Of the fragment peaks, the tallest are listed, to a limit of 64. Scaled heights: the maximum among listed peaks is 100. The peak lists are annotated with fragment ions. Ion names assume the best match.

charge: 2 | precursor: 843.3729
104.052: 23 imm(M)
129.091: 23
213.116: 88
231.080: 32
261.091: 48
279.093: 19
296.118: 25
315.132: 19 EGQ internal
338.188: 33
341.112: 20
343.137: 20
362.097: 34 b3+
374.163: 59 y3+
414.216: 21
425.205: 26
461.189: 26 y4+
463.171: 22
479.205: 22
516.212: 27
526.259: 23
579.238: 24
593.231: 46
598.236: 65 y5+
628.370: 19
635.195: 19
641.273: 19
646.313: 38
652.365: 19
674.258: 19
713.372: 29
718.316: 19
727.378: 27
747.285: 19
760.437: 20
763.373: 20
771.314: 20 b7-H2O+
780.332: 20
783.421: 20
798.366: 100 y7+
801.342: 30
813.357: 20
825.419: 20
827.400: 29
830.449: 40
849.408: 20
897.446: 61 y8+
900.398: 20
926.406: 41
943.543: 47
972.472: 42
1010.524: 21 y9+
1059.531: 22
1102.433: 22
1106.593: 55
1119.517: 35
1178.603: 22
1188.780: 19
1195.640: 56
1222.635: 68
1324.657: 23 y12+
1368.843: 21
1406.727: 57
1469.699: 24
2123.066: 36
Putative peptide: DDMEGQLVSIHSPEE
Conf.: secure
Explained intensity: 22%; Cleavages seen: 7 of 14; From protein: Low affinity immunoglobulin epsilon Fc receptor (FCER2, P06734); Taxon: Homo sapiens; Observed mass: 1684.731 Da; Residues the ladder does not order: D1-M3, E4-Q6, S9-I10, P13-E15

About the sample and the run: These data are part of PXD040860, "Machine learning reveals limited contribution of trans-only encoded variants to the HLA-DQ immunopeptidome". Species of origin: Homo sapiens. The sample: run type: fraction series; strain: IHW09023; material: HLA-homozygous B lymphoblastoid cells; medium: RPMI with 15% fetal bovine serum and sodium pyruvate; extract: HLA-DQ-bound peptides (SPVL3 antibody affinity eluate); fraction: RP-HPLC fraction 20. No protease step here; the peptides were measured undigested. Mass spectrometer used: TripleTOF 5600.